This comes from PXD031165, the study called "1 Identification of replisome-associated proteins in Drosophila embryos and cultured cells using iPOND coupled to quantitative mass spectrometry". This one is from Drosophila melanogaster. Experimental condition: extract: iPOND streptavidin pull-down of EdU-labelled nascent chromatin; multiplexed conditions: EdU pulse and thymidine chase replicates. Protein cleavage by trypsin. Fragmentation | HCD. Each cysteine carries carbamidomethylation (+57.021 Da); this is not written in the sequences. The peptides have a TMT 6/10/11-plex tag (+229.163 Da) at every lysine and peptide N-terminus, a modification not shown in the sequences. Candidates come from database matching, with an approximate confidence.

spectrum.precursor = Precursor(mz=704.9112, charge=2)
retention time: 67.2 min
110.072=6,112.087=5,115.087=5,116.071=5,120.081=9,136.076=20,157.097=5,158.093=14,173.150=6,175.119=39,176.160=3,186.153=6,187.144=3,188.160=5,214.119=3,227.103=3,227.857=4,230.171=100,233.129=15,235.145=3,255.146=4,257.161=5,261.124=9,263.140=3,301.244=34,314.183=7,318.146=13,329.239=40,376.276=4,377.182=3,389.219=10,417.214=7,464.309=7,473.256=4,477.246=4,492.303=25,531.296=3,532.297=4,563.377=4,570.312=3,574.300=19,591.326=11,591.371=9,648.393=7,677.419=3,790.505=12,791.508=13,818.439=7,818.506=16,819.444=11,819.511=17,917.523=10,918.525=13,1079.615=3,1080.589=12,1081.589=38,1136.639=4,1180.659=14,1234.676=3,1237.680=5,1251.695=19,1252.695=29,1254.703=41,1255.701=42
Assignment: VYVGGLPYGVR
Match confidence: 0.99
Molecular formula: C64[13C]4H106N15[15N]O16
Monoisotopic mass: 1407.8077 Da
Explained intensity: 53%
Bonds covered: 6 of 10
What each peak is:
* 230.171 = intact tag
* 329.239 = b1
* 175.119 = y1
* 301.244 = a1
* 492.303 = b2
* 136.076 = imm Y
* 574.300 = y5-NH3
* 818.506 = b6
* 158.093 = y1-NH3
* 318.146 = internal PYG
* 1080.589 = y10
* 790.505 = a6
* 591.326 = y5
* 917.523 = y9
* 591.371 = b3
* 648.393 = b4
* 314.183 = y3-NH3
* 464.309 = a2
* 417.214 = internal PYGV
* 112.087 = imm R-NH3
* 257.161 = y2-NH3
* 563.377 = a3
* 477.246 = y4-NH3
* 214.119 = internal VGG
* 377.182 = internal YVGG